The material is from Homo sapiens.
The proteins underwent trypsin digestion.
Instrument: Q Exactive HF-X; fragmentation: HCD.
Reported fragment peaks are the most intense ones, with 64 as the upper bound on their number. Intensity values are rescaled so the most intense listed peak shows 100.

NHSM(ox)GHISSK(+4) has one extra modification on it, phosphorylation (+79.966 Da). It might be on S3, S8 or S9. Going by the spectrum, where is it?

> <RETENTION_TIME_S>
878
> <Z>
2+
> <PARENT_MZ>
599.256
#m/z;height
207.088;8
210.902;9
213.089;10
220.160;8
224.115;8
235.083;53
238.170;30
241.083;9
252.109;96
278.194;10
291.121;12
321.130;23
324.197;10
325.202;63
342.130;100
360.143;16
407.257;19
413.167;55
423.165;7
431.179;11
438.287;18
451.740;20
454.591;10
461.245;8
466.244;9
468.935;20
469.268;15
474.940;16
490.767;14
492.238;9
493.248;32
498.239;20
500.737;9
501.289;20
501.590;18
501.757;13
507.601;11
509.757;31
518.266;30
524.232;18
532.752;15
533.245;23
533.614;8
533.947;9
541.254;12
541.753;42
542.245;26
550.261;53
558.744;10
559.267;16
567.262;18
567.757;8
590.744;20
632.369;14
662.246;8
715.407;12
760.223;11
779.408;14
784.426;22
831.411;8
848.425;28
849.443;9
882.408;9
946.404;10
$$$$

The signal assigned to y3+ at 325.202, y4+ at 438.287 and y7+ at 779.408 is compatible with S3 and not with S8. Ion(s) y2+ at 238.170, y3+ at 325.202 and y4+ at 438.287: match for S3, no match for S9. It sits on S3: NHS(ph)M(ox)GHISSK(+4).

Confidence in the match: 0.99
Assigned peaks: 220.160: y2-H2O+; 224.115: a2+; 235.083: b2-NH3+; 238.170: y2+; 252.109: b2+; 321.130: b3-H3PO4+; 325.202: y3+; 438.287: y4+; 493.248: y9-H3PO4++; 590.744: precursor-NH3++; 632.369: y6+; 662.246: b6-H3PO4+; 715.407: y7-CH4SO+; 760.223: b6+; 779.408: y7+; 848.425: y8-H3PO4+; 882.408: y8-CH4SO+; 946.404: y8+